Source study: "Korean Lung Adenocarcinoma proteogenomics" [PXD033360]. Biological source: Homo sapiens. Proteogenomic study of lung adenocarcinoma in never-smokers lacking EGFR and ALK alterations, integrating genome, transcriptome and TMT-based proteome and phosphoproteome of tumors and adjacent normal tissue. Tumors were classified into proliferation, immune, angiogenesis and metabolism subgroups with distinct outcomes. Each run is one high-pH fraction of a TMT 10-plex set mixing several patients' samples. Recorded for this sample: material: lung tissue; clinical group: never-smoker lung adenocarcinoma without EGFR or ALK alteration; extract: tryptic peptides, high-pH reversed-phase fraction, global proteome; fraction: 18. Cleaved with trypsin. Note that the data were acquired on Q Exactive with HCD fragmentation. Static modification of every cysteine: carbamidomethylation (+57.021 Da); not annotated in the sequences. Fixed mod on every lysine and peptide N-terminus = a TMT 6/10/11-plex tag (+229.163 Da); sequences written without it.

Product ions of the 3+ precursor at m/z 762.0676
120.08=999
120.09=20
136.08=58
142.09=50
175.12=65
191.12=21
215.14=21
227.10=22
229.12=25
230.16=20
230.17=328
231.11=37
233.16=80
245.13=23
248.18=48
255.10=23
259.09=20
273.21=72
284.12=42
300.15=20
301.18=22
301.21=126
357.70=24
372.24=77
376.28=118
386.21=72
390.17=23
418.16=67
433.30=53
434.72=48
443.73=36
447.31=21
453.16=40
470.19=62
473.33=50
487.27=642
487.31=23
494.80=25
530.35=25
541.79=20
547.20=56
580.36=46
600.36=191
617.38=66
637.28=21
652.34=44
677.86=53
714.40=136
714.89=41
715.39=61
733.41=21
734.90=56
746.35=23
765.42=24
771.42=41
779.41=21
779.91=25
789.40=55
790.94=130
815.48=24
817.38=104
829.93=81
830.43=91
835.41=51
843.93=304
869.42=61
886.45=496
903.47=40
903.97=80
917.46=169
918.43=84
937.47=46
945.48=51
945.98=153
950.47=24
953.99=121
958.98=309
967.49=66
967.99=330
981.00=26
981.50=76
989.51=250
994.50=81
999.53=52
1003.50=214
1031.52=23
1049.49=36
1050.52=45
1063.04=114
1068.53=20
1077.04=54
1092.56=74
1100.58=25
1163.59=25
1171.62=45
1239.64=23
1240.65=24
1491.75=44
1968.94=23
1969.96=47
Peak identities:
b1: 301.21
b2: 372.24
b3: 487.27
b4: 600.36
b5: 714.40
b6: 771.42
b7: 886.45
b8: 999.53
b9: 1100.58
b10: 1171.62
b12^2+: 714.89
b13^2+: 779.41
b14^2+: 843.93
b15^2+: 917.46
b16^2+: 967.99
b17^2+: 1003.50
b18^2+: 1077.04
y8-18: 994.50
b7-17: 869.42
b14-17^2+: 835.41
b16-18^2+: 958.98
b18-17^2+: 1068.53
a1: 273.21
internal-LT: 215.14
internal-DL: 229.12
internal-EE: 259.09
internal-ADL: 300.15
Imm-F: 120.08
intact tag: 230.17
b12^2+ isotope: 715.39
b13^2+ isotope: 779.91
Potential peptides:
- AADLNGDLTATREEFTAFL, fairly high, 90%
PTMs: only the fixed ones
Elemental formula: C98[13C]4H159N24[15N]O34
Calculated monoisotopic mass: 2283.1586 Da
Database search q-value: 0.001
Protein: Reticulocalbin-1 (RCN1, Q15293)
Species: Homo sapiens
Peptide ends: one end was not made by the enzyme
Order taken from the database: T11-R12